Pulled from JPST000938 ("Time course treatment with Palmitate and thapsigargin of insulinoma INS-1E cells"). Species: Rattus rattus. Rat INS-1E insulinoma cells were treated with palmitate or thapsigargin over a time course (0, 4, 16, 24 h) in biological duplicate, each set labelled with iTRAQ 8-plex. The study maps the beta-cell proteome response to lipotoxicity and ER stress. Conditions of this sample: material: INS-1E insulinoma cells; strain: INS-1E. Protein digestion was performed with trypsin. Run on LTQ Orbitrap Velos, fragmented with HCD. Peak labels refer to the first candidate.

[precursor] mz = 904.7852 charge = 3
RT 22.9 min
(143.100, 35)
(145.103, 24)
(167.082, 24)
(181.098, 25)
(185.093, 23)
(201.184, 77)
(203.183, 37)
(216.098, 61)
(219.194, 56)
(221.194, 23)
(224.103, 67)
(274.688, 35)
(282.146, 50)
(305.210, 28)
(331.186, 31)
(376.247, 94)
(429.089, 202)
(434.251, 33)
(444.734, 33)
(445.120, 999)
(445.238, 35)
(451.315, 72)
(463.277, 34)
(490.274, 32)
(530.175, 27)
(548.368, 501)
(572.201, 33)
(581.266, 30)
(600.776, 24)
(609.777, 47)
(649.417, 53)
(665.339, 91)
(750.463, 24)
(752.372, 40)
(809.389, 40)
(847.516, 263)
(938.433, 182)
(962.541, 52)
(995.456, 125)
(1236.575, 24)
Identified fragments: y1 at 451.315, y2 at 548.368, y2(2+) at 274.688, y3 at 649.417, y4 at 750.463, y5 at 847.516, y6 at 962.541, b1 at 376.247, b2 at 463.277, b4 at 665.339, b5 at 752.372, b6 at 809.389, b7 at 938.433, b8 at 995.456, internal-PS-H2O at 167.082, internal-PS at 185.093, internal-SQ at 216.098, tag ion at 305.210
Match: [iTRAQ8plex]-ASSDSGEGPSGVASQEDPTTPK[iTRAQ8plex]
Confidence: 99%
Modifications: an iTRAQ 8-plex tag on the N-terminus and an iTRAQ 8-plex tag on K22
Molecular formula: C98[13C]14H182N30[15N]2O45
Precursor mass error: -0.3 ppm
Bond coverage: 13 of 21
From protein: Death domain-associated protein 6 (Daxx, Q8VIB2)
Residues: 408-429
Observed mass: 2711.334 Da